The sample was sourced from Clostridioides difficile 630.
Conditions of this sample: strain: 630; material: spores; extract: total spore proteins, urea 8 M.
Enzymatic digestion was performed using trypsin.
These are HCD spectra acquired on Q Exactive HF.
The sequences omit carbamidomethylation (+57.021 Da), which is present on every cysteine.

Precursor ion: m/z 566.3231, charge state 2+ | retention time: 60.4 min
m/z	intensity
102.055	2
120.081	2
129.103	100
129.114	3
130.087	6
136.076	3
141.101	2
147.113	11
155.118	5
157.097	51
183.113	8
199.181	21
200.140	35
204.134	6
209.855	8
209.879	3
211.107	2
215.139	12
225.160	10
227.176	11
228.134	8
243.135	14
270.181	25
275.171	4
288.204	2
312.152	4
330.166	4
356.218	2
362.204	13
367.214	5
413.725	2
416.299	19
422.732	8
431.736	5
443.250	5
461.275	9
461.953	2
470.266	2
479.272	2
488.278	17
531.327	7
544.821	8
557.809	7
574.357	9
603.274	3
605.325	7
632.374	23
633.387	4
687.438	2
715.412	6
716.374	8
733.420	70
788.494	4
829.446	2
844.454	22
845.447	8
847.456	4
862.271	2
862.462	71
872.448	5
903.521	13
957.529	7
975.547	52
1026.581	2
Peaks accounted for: y1 = 147.113, y3 = 416.299, y4 = 531.327, y5 = 632.374, y6 = 733.420, y6²⁺ = 367.214, y7 = 862.462, y7²⁺ = 431.736, y8 = 975.547, y8²⁺ = 488.278, b1 = 157.097, b2 = 270.181, b7 = 872.448, y1-NH3 = 130.087, y6-H2O = 715.412, y7-H2O = 844.454, y7-H2O²⁺ = 422.732, y8-H2O = 957.529, y8-H2O²⁺ = 479.272, a1 = 129.103, precursor-NH3²⁺ = 557.809, internal LE-CO = 215.139, internal LE = 243.135, immonium E = 102.055, immonium R = 129.114
Leading candidate: (+43.01)-ILETTDRIK
Confidence in the match: moderate